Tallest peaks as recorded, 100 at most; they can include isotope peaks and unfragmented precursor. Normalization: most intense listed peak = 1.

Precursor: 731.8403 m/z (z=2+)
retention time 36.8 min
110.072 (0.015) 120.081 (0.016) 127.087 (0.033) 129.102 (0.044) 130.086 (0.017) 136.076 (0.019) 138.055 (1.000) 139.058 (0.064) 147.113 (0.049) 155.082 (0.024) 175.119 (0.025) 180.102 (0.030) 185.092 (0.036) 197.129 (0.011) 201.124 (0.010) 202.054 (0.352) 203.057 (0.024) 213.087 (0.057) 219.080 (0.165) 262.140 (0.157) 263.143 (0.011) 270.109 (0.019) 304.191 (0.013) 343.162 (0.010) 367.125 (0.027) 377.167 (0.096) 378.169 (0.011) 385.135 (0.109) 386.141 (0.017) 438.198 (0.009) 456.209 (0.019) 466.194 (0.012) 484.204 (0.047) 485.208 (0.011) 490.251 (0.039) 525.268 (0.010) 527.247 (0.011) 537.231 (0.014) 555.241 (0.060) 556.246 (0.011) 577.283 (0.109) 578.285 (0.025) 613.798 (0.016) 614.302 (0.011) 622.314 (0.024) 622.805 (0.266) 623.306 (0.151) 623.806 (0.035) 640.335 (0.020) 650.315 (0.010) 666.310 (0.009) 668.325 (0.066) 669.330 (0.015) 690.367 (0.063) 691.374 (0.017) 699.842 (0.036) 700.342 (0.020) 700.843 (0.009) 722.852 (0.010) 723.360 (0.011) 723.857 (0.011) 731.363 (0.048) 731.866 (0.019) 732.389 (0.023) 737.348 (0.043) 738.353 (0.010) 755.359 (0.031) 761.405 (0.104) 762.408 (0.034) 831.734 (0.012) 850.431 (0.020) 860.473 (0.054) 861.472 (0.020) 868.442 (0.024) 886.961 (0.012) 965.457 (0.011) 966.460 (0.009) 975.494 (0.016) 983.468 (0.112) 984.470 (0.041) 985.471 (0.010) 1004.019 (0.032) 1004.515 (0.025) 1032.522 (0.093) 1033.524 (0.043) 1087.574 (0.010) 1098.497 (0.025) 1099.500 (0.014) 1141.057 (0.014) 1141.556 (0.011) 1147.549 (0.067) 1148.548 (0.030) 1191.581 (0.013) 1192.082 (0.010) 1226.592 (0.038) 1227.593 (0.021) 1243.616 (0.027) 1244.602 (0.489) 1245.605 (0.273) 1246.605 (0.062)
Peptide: AM[Oxidation]PDGDVALSLN[Deamidated]DK [very strong, 99%]
Mods: oxidation on M2 and deamidation on N12; Theoretical neutral mass: 1461.6657 Da; Error: +0.2 ppm; Intensity explained: 56%; Bonds covered: 12 of 13; Protein: Beta sliding clamp (dnaN, Q0KFR7); Protein positions: 82-95; Taxon: Cupriavidus necator; Observed mass: 1461.666 Da; Order taken from the database: A1-M2
Annotation:
y1-H2O 129.102
y1-NH3 130.086
y1 147.113
b2-CH4SO 155.082
PD-CO internal 185.092
LS internal 201.124
PD internal 213.087
b2 219.080
y2 262.140
y2 13C 263.143
PDG internal 270.109
GDVA internal 343.162
y3 377.167
y3 13C 378.169
PDGD internal 385.135
PDGD internal 13C 386.141
PDGDV internal 484.204
PDGDV internal 13C 485.208
y4 490.251
PDGDVA internal 555.241
PDGDVA internal 13C 556.246
y5 577.283
y5 13C 578.285
y12-H2O²⁺ 613.798
y12-H2O²⁺ 13C 614.302
y12²⁺ 622.805
y12²⁺ 13C 623.306
y12²⁺ 13C2 623.806
y6 690.367
y6 13C 691.374
precursor-CH4SO²⁺ 699.842
precursor-CH4SO²⁺ 13C 700.342
precursor-CH4SO²⁺ 13C2 700.843
y7 761.405
y7 13C 762.408
y8 860.473
y8 13C 861.472
y9 975.494
y10 1032.522
y10 13C 1033.524
y11 1147.549
y11 13C 1148.548
y12-H2O 1226.592
y12-H2O 13C 1227.593
y12 1244.602
y12 13C 1245.605
y12 13C2 1246.605

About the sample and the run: The material is from Cupriavidus necator H16. Experimental condition: strain: H16 (DSM 428); genome: GCA_000009285.2; material: whole cells; setting: chemostat steady state; medium: minimal medium, ammonium limitation (fructose carbon source); dilution rate: 0.20 per hour. Proteolysis: trypsin. Measured on Q Exactive HF (HCD).